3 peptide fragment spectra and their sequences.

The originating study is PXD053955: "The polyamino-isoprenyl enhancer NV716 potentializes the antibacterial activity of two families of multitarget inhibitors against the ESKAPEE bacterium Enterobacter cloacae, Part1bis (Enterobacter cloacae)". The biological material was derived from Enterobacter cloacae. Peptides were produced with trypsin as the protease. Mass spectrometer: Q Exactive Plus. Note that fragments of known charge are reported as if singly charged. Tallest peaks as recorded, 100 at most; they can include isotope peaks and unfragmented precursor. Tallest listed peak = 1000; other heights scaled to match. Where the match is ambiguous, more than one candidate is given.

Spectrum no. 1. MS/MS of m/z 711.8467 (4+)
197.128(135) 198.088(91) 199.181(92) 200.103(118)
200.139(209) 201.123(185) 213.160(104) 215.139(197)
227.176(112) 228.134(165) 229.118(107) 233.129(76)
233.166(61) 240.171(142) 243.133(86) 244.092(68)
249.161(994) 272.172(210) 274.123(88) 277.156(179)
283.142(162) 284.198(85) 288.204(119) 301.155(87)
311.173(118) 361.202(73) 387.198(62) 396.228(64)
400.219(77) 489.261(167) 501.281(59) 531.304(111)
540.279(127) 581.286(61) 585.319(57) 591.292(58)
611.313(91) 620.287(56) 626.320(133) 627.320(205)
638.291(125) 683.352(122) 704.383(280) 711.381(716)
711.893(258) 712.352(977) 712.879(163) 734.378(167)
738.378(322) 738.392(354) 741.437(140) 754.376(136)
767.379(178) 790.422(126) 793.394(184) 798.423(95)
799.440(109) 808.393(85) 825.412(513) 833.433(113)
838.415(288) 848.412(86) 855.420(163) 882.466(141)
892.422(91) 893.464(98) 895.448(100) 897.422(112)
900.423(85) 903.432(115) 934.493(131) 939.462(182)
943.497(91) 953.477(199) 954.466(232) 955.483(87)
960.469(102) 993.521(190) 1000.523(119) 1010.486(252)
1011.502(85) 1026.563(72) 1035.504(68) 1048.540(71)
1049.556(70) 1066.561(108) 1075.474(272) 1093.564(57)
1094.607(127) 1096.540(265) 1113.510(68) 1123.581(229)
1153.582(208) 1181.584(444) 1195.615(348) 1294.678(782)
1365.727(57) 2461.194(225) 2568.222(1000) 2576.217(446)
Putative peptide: YIGASSMHASQFAQALDLQAQHGWAR
Reliability: 90%
Elemental formula: C125H186N38O37S
Cleavages seen: 10 of 25
Observed mass: 2843.358 Da
Peak labels: y24 (2568.222) | a2 (249.161) | y11 (1294.678) | y7 (825.412) | y10 (1181.584) | y13-H2O 2+ (738.378) | b19 2+ (1010.486) | y8 (953.477) | b2 (277.156) | y4 (489.261) | y6 (754.376) | y5 (626.320) | y12 2+ (683.352) | y9 (1066.561) | y17-NH3 2+ (955.483) | b9-H2O (900.423) | y7-NH3 (808.393) | b4-H2O (387.198) | y10 2+ (591.292) | y12 (1365.727)

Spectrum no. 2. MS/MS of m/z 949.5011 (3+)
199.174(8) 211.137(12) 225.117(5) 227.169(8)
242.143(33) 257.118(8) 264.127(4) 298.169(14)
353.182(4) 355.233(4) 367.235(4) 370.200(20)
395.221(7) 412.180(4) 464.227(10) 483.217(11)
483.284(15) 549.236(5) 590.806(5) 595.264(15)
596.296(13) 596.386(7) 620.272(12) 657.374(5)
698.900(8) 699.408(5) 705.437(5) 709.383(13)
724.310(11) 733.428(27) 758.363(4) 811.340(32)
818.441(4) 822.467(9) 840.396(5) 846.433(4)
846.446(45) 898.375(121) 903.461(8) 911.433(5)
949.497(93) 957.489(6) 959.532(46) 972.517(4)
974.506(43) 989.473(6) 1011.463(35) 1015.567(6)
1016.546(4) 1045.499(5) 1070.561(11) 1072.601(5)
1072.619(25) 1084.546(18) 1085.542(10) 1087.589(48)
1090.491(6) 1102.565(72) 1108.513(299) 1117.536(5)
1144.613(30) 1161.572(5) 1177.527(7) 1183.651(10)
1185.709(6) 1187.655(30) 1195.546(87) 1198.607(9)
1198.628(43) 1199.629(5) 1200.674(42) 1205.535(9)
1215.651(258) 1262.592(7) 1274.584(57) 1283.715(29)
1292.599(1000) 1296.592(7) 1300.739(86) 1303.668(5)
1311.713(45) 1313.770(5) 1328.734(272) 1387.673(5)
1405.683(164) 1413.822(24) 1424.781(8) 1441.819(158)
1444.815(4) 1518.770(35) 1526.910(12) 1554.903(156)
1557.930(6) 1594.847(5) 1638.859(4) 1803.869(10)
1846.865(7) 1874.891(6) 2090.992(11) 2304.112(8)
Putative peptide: LQQLIHPGQEALILPSPISSEMSAMR
Reliability: 99%
Elemental formula: C124H208N34O38S2
Cleavages seen: 15 of 25
Observed mass: 2845.481 Da
Peak labels: y12 (1292.599) | y10 (1108.513) | b12 (1328.734) | b11 (1215.651) | y13 (1405.683) | b13 (1441.819) | b14 (1554.903) | y8 (898.375) | prec 3+ (949.497) | y11 (1195.546) | a12 (1300.739) | y12-H2O (1274.584) | b12-NH3 (1311.713) | b11-NH3 (1198.628) | y9 (1011.463) | y14 (1518.770) | y7 (811.340) | a11 (1187.655) | b10 (1144.613) | b6 (733.428) | a13 (1413.822) | y5 (595.264) | a14 (1526.910) | y6 (724.310) | internal PGQEA (483.217) | y4 (464.227) | b13-NH3 (1424.781) | y11-H2O (1177.527) | b9 (1015.567) | y10-H2O (1090.491) | a6 (705.437) | b11-NH3 M+1 (1199.629) | y13-H2O (1387.673) | internal QLI (355.233) | internal PGQE (412.180) | b3-NH3 (353.182)

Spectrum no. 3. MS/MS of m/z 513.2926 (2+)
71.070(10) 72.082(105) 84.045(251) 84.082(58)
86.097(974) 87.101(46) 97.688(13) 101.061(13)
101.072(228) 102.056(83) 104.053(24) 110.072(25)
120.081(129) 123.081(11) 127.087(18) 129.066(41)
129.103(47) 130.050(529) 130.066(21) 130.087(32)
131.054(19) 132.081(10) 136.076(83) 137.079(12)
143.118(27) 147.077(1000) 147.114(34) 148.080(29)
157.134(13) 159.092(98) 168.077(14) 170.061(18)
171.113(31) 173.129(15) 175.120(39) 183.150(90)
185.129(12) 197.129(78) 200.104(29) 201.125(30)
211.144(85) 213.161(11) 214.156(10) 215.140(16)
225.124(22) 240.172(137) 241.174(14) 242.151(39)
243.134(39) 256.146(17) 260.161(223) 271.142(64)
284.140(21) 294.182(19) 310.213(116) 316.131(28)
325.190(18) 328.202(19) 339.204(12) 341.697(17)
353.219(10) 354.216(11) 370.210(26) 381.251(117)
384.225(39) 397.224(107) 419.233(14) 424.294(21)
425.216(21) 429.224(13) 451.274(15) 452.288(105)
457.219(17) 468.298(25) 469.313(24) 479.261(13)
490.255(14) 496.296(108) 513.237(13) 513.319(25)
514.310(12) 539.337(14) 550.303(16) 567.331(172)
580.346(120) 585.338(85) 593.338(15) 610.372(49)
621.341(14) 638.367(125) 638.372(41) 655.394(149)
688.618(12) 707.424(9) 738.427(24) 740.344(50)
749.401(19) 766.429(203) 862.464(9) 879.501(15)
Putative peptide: WPLVAAQLQ
Reliability: 99%
Elemental formula: C49H76N12O12
Cleavages seen: 7 of 8
Protein match: Nucleoid occlusion factor SlmA (slmA, A0A144UAE2)
Species: Enterobacter cloacae
Observed mass: 1024.571 Da
Peak labels: y1 (147.077) | immonium L/I (86.097) | y1-NH3 (130.050) | immonium Q-NH3 (84.045) | immonium Q (101.072) | y2 (260.161) | b7 (766.429) | b5 (567.331) | b6 (638.367) | internal PLVAAQ (580.346) | internal PLVA (381.251) | internal PLV (310.213) | b4 (496.296) | b3 (397.224) | internal PLVAA (452.288) | immonium V (72.082) | immonium W (159.092) | internal PL-CO (183.150) | internal PL (211.144) | internal AAQ (271.142) | a6 (610.372) | immonium L/I M+1 (87.101) | y1-H2O (129.066) | y2-H2O (242.151) | y2-NH3 (243.134) | internal AAQL (384.225) | internal VA (171.113) | internal AQ (200.104) | y1 M+1 (148.080) | internal VA-CO (143.118) | y3-H2O (370.210) | a4 (468.298) | a7 (738.427) | b2 (284.140) | y1-NH3 M+1 (131.054) | b7-NH3 (749.401) | a2 (256.146) | a5 (539.337) | internal LV (213.161)